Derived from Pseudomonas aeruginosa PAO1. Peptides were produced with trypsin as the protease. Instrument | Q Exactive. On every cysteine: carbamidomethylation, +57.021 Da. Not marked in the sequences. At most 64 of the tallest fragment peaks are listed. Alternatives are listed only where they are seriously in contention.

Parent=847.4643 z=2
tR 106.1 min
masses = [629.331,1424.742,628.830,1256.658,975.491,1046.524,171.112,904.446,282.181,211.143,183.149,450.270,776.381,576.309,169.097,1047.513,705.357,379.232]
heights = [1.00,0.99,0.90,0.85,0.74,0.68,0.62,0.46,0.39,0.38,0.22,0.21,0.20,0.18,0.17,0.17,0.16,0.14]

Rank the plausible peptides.
VAVPAPLAAQAETATQR, 0.99

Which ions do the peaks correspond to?
y5 = 576.309, y6 = 705.357, y7 = 776.381, y8 = 904.446, y9 = 975.491, y10 = 1046.524, y12 = 1256.658, y12++ = 628.830, y14 = 1424.742, b2 = 171.112, internal PA = 169.097, internal PL-CO = 183.149, internal PL = 211.143, internal APL = 282.181, internal PAPL = 379.232, internal PAPLA = 450.270, y12++ isotope = 629.331